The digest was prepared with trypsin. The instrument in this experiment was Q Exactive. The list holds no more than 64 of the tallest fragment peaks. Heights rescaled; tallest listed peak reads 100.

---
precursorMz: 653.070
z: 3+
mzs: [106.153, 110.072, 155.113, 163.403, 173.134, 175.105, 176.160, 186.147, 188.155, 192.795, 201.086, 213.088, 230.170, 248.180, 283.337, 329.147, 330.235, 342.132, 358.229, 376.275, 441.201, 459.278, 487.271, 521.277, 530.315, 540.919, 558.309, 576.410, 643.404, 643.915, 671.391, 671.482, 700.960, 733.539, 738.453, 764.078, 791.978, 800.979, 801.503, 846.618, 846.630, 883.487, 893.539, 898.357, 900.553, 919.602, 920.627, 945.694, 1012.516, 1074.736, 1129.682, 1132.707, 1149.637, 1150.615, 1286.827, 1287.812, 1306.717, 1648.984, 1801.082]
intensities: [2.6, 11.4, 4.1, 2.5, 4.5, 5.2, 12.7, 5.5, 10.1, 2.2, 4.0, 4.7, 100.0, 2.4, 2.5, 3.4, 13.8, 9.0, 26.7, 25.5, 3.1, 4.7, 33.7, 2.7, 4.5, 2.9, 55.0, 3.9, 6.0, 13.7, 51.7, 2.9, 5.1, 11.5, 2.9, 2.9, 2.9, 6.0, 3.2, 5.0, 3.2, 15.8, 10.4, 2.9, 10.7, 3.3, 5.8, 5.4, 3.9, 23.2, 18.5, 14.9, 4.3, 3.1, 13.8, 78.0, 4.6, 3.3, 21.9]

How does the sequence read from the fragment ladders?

From precursor m/z 653.070 and charge 3+, the neutral mass comes to 1956.188 Da.

We read the y series from the C-terminus, starting from water plus a proton (19.018):
y1 376.275: +357.257 = K(+229.16)
y2 733.539: +357.264 = K(+229.16)
y3 846.618: +113.079 = L/I
y4 945.694: +99.076 = V
y5 1074.736: +129.042 = E
y7 1286.827: +212.091 = a mass that would fit D + P
Going from the last y ion to the whole peptide (MH+): 670.37 = a gap of unknown composition

b series, reading in from the N-terminus, initial value a proton (1.007):
b1 358.229: +357.222 = Q with the terminal +229.16
b2 487.271: +129.042 = E
b3 558.309: +71.038 = A
b4 671.391: +113.082 = L/I
b6 883.487: +212.096 = a mass that would fit D + P
b7 1012.516: +129.029 = E

What the steps support is (+229.16)-QEAL[gap 212.096]EVLK(+229.16)K(+229.16); they leave the rest open. Each L may be isoleucine.

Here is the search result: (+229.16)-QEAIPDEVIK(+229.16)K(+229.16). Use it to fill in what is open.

212.096 = PD (calculated 212.080)
The whole peptide comes to 1956.186 Da, against 1956.188 measured.

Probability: 0.99
Interpreted peaks: 201.086 -> int. EA, 213.088 -> int. PD, 230.170 -> cleaved tag, 330.235 -> a1+, 342.132 -> int. PDE, 358.229 -> b1+, 376.275 -> y1+, 441.201 -> int. PDEV, 459.278 -> a2+, 487.271 -> b2+, 530.315 -> a3+, 558.309 -> b3+, 643.915 -> y7++, 671.391 -> b4+, 733.539 -> y2+, 791.978 -> y10-NH3++, 846.618 -> y3+, 883.487 -> b6+, 945.694 -> y4+, 1012.516 -> b7+, 1074.736 -> y5+, 1286.827 -> y7+